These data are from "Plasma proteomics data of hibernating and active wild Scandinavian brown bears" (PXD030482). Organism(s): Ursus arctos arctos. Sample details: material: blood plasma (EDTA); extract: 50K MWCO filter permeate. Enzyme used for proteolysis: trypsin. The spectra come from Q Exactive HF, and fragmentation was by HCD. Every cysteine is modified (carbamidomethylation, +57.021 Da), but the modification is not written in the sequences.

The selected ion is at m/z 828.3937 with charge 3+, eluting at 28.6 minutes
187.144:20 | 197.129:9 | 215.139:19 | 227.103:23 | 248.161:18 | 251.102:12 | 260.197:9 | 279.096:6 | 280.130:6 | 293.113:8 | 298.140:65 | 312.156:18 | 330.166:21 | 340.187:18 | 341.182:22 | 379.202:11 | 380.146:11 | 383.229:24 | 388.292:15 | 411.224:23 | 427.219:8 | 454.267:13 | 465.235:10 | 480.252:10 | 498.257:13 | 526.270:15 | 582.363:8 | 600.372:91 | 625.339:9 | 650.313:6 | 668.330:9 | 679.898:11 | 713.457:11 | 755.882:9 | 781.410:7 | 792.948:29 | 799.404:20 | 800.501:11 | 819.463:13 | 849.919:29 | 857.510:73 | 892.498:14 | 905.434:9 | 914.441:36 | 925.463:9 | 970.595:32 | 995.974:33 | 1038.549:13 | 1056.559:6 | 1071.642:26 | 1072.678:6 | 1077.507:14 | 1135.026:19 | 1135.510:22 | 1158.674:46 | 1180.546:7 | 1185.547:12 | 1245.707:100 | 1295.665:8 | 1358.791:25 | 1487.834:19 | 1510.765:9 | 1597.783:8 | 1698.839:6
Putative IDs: {"ITDYYETSSQCSRPGIVFMTK": "secure, 99%"}
Modified residues: only the fixed ones; Calculated mass: 2482.1508 Da; Precursor mass error: +3.4 ppm; Share of listed intensity explained: 30%; Bonds covered: 14 of 20; Residues whose order the peaks leave open: S9-Q10, C11-R13, P14-I16, T20-K21
Fragment assignments: {"a2": 187.144, "b2-H2O": 197.129, "b2": 215.139, "y2": 248.161, "b3-H2O": 312.156, "b3": 330.166, "y3": 379.202, "internal TDY": 380.146, "y4": 526.270, "y5": 625.339, "y13^2": 755.882, "y14^2": 799.404, "y15^2": 849.919, "y8": 892.498, "y16-H2O^2": 905.434, "y16^2": 914.441, "y17^2": 995.974, "y18^2": 1077.507, "y19^2": 1135.026, "y20^2": 1185.547, "y11": 1295.665, "y13": 1510.765, "y14": 1597.783, "y15": 1698.839}